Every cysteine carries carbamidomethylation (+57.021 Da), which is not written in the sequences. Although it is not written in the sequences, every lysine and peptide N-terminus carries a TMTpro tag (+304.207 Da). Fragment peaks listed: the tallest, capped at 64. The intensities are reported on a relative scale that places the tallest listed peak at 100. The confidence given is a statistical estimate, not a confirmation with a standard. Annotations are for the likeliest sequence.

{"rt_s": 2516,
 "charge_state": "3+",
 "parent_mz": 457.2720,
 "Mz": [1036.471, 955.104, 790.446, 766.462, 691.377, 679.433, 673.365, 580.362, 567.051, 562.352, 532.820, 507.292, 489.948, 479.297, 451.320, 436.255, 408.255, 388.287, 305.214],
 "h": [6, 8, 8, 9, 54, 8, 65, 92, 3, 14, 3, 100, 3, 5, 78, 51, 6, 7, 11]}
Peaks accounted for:
| m/z | ion |
|---|---|
| 451.320 | y1 |
| 580.362 | y2 |
| 679.433 | y3 |
| 766.462 | y4 |
| 436.255 | b1 |
| 507.292 | b2 |
| 691.377 | b4 |
| 790.446 | b5 |
| 562.352 | y2-H2O |
| 673.365 | b4-H2O |
| 408.255 | a1 |
| 479.297 | a2 |
| 305.214 | whole tag |
Hits:
- MAPSVEK - high
PTMs: only the fixed ones
Chemical formula: C48[13C]14H106N10[15N]4O17S
Error: +0.7 ppm
Cleavages seen: 6 of 6
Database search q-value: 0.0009
From protein: Cytoplasmic dynein 1 heavy chain 1 (DYNC1H1, Q14204)

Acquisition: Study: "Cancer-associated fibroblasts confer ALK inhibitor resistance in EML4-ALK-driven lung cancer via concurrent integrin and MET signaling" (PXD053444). Source organism: Homo sapiens. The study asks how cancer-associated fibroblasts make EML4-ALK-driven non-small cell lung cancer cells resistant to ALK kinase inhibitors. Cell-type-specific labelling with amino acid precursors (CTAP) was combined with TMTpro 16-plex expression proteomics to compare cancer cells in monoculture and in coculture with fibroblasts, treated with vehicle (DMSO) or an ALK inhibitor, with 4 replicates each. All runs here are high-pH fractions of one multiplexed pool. Recorded for this sample: run type: fraction series; extract: whole proteome (no phospho-enrichment); tmt channels: vehicle (DMSO) or ALK inhibitor (AL1), monoculture or coculture with fibroblasts, 4 replicates each; fraction: 16. Enzymatic digestion was performed using trypsin. The measurements were made on Q Exactive.